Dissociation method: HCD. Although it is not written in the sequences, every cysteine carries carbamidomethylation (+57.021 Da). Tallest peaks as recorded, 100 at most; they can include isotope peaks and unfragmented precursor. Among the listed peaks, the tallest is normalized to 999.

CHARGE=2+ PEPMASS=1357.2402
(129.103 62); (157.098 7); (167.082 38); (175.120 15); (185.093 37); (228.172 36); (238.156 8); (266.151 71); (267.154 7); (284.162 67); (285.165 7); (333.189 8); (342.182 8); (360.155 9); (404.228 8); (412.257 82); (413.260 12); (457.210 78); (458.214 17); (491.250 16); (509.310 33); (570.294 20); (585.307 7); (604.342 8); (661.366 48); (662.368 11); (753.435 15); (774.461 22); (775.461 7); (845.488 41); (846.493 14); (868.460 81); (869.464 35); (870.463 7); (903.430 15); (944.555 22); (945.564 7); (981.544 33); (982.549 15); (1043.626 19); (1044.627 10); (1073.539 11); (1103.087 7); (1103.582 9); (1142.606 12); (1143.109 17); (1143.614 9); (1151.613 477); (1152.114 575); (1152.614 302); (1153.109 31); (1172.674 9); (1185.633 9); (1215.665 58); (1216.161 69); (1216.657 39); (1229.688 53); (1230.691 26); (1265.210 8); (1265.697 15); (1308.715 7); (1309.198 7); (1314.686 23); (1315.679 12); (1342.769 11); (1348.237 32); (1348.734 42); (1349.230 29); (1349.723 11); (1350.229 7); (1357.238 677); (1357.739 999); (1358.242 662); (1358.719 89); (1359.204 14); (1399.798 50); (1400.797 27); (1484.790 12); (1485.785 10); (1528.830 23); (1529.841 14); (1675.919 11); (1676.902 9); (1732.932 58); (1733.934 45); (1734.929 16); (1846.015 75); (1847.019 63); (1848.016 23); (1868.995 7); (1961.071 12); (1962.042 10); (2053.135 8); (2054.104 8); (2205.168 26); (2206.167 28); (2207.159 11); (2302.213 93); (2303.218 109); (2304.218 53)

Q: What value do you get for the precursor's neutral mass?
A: Taking the proton mass 1.00728 off the m/z and then multiplying by 2 gives 2712.466 Da.

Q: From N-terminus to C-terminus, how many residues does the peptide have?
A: The peptide has 27 residues.

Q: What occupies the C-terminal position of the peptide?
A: Arginine, R.

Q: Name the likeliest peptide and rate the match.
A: PSVKPPFDIGFEGIGEVVALGLSASAR - high

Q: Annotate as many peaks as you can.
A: y1 at 175.120, y3 at 333.189, y4 at 404.228, y6 at 604.342, y7 at 661.366, y9 at 845.488, y10 at 944.555, y11 at 1043.626, y12 at 1172.674, y13 at 1229.688, y14 at 1342.769, y15 at 1399.798, y16 at 1528.830, y17 at 1675.919, y18 at 1732.932, y19 at 1846.015, y22 at 2205.168, y22²⁺ at 1103.087, y23 at 2302.213, y23²⁺ at 1151.613, y24²⁺ at 1215.665, y25²⁺ at 1265.210, y26²⁺ at 1308.715, b2 at 185.093, b3 at 284.162, b4 at 412.257, b5 at 509.310, b7 at 753.435, b8 at 868.460, b9 at 981.544, b11 at 1185.633, b12 at 1314.686, b14 at 1484.790, b18 at 1868.995, y23-H2O²⁺ at 1142.606, b2-H2O at 167.082, b3-H2O at 266.151, a2 at 157.098, precursor-H2O²⁺ at 1348.237, precursor²⁺ at 1357.238, int(VK) at 228.172, int(PPF) at 342.182, int(PFD) at 360.155, int(PPFD) at 457.210, int(PPFDI) at 570.294, b3-H2O iso1 at 267.154, b3 iso1 at 285.165, b4 iso1 at 413.260, int(PPFD) iso1 at 458.214, y7 iso1 at 662.368, y9 iso1 at 846.493, b8 iso1 at 869.464, b8 iso2 at 870.463, y10 iso1 at 945.564, b9 iso1 at 982.549, y11 iso1 at 1044.627, y22²⁺ iso1 at 1103.582, y23-H2O²⁺ iso1 at 1143.109, y23-H2O²⁺ iso2 at 1143.614, y23²⁺ iso1 at 1152.114, y23²⁺ iso2 at 1152.614, y23²⁺ iso3 at 1153.109, y24²⁺ iso1 at 1216.161, y24²⁺ iso2 at 1216.657, y13 iso1 at 1230.691, b12 iso1 at 1315.679, precursor-H2O²⁺ iso1 at 1348.734, precursor-H2O²⁺ iso2 at 1349.230, precursor-H2O²⁺ iso3 at 1349.723, precursor²⁺ iso1 at 1357.739, precursor²⁺ iso2 at 1358.242, y15 iso1 at 1400.797, b14 iso1 at 1485.785, y16 iso1 at 1529.841, y18 iso1 at 1733.934, y18 iso2 at 1734.929, y19 iso1 at 1847.019, y19 iso2 at 1848.016, y22 iso1 at 2206.167, y22 iso2 at 2207.159, y23 iso1 at 2303.218, y23 iso2 at 2304.218